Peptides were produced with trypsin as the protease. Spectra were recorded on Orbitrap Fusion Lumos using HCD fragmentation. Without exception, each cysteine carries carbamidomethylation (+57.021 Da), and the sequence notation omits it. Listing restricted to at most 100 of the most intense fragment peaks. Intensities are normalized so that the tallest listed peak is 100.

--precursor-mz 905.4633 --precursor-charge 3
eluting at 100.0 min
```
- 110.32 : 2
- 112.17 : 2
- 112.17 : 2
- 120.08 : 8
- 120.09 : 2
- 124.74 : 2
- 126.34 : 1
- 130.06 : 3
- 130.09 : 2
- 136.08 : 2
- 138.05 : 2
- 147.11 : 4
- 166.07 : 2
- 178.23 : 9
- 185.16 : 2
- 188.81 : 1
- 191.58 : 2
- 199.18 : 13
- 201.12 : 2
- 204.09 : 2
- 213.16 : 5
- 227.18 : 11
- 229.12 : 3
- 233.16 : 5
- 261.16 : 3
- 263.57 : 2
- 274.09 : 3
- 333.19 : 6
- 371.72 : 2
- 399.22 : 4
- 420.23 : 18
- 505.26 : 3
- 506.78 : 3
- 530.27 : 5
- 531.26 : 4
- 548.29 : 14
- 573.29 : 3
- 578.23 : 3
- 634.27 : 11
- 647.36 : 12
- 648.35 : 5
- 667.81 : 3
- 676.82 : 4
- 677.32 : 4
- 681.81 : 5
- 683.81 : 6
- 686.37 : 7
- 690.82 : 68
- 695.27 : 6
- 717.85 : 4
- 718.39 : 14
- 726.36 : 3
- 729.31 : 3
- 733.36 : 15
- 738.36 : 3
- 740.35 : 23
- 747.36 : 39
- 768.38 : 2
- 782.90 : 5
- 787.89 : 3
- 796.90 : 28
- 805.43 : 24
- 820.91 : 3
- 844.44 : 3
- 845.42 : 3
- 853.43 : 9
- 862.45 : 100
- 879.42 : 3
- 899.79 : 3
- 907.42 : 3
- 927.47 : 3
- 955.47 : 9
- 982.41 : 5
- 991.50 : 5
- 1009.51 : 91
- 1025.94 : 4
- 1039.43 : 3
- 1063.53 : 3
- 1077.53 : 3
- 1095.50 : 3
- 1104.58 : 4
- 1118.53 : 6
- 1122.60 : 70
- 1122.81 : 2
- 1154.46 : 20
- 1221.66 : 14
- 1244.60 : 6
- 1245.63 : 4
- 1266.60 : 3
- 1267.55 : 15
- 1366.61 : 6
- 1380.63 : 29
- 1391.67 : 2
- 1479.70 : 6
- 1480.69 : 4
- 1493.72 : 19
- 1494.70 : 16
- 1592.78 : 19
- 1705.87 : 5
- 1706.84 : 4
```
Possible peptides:
1. ILGDMRPGDYFDLVLFGSAVQSWK (99%)
Formula: C126H188N30O35S | Precursor error: +3.9 ppm | Intensity explained: 75% | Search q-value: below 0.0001 | Observed mass: 2713.368 Da
Peaks accounted for: F immonium (120.08); y1-NH3 (130.09); Y immonium (136.08); y1 (147.11); internal LV-CO (185.16); a2 (199.18); internal DL-CO (201.12); internal LV (213.16); b2 (227.18); internal DL (229.12); internal LF-CO (233.16); internal LF (261.16); y2 (333.19); b4 (399.22); y3 (420.23); y9++ (505.26); b5 (530.27); y4-NH3 (531.26); y4 (548.29); y5 (647.36); b12-H2O++ (681.81); b6 (686.37); b12++ (690.82); internal PGDYFD (695.27); y6 (718.39); b13-H2O++ (738.36); b13++ (747.36); b14-H2O++ (787.89); b14++ (796.90); y7 (805.43); y8-H2O (844.44); y8-NH3 (845.42); b15++ (853.43); y8 (862.45); prec-NH3+++ (899.79); a9 (927.47); b9 (955.47); y9-H2O (991.50); y9 (1009.51); y10-H2O (1104.58); b10 (1118.53); y10 (1122.60); y11 (1221.66); y22++ (1244.60); b12 (1380.63); b13 (1493.72); b14 (1592.78); b15 (1705.87)